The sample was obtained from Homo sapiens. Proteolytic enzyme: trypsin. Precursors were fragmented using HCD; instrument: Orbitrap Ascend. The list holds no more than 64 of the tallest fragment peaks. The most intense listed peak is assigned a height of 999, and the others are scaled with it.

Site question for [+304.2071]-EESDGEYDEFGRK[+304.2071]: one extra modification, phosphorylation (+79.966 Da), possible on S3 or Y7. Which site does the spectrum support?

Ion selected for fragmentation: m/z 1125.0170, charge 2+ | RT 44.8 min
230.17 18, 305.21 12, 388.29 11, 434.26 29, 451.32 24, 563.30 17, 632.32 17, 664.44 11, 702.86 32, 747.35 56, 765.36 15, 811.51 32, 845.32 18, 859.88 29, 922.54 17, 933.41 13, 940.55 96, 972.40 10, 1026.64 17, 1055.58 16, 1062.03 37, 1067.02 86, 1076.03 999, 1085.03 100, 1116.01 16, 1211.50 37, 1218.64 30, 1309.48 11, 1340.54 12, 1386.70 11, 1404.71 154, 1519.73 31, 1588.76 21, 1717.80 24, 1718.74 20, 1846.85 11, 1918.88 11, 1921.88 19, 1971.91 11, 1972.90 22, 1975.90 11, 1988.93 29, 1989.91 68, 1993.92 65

S3, not Y7, is consistent with y(9)++ at 702.86, y(9) at 1404.71 and y(10) at 1519.73. S3 is the modified position, so the peptide reads [+304.2071]-EES[+79.9663]DGEYDEFGRK[+304.2071].

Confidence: very strong, 99%
Peak labels:
ion	m/z
prec-H3PO4++	1076.03
y(9)	1404.71
y(5)	940.55
b(4)-H3PO4	747.35
b(8)-H3PO4	1211.50
y(9)++	702.86
y(4)	811.51
y(10)	1519.73
y(7)	1218.64
b(1)	434.26
y(12)-H3PO4	1717.80
y(1)	451.32
y(11)-H3PO4	1588.76
b(4)	845.32
y(5)-H2O	922.54
b(3)-H3PO4	632.32
b(2)	563.30
prec-H2O++	1116.01
y(6)	1055.58
b(6)-H3PO4	933.41
whole tag	305.21
b(9)-H3PO4	1340.54
b(8)	1309.48
y(3)	664.44
y(9)-H2O	1386.70